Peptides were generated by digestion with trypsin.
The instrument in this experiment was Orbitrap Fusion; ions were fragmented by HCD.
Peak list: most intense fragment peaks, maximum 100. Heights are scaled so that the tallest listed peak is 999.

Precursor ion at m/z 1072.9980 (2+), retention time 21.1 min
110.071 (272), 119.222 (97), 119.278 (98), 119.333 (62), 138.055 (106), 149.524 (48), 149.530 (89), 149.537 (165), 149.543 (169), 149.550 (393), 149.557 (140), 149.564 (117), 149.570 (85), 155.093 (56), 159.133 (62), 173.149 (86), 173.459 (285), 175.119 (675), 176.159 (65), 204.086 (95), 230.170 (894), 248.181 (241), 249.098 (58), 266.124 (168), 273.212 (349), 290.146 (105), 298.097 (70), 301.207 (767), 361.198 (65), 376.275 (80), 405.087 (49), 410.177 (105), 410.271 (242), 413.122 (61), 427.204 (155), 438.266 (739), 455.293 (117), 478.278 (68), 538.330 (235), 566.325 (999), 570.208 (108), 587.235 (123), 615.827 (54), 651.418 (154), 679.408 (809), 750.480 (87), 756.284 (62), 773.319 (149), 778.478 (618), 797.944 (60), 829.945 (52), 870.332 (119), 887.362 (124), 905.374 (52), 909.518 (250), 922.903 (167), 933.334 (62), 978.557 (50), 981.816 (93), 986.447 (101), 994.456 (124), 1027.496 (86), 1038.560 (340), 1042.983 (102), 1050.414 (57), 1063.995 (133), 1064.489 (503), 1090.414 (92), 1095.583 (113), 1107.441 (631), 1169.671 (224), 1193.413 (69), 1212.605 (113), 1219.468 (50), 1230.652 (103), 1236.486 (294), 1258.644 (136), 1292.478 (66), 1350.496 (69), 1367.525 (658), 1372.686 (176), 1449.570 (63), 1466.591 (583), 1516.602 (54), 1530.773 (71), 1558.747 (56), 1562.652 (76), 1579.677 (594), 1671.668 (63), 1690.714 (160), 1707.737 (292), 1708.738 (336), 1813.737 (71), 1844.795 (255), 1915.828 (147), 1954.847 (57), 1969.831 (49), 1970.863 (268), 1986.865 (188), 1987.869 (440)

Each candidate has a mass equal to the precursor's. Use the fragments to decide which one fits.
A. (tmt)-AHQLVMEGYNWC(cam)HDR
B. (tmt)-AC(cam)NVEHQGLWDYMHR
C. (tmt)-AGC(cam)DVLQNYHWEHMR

Option: A; peptide: (tmt)-AHQLVMEGYNWC(cam)HDR.

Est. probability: 0.99
Matched peaks: {"110.07": "immonium H", "175.12": "y(1)", "230.17": "tag ion", "266.12": "internal HQ", "273.21": "a(1)", "290.15": "y(2)", "298.10": "internal C(cam)H", "301.21": "b(1)", "410.18": "y(3)-NH3", "410.27": "a(2)", "413.12": "internal C(cam)HD", "427.20": "y(3)", "438.27": "b(2)", "478.28": "internal HQLV", "538.33": "a(3)", "566.33": "b(3)", "570.21": "y(4)-NH3", "587.24": "y(4)", "651.42": "a(4)", "679.41": "b(4)", "750.48": "a(5)", "756.28": "y(5)-NH3", "773.32": "y(5)", "778.48": "b(5)", "870.33": "y(6)-NH3", "887.36": "y(6)", "909.52": "b(6)", "922.90": "y(14) 2+", "1038.56": "b(7)", "1050.41": "y(7)", "1064.00": "parent-H2O 2+", "1064.49": "parent-NH3 2+", "1090.41": "y(8)-NH3", "1095.58": "b(8)", "1107.44": "y(8)", "1219.47": "y(9)-NH3", "1230.65": "a(9)", "1236.49": "y(9)", "1258.64": "b(9)", "1350.50": "y(10)-NH3", "1367.53": "y(10)", "1372.69": "b(10)", "1449.57": "y(11)-NH3", "1466.59": "y(11)", "1562.65": "y(12)-NH3", "1579.68": "y(12)", "1690.71": "y(13)-NH3", "1707.74": "y(13)", "1708.74": "y(13) M+1", "1844.80": "y(14)"}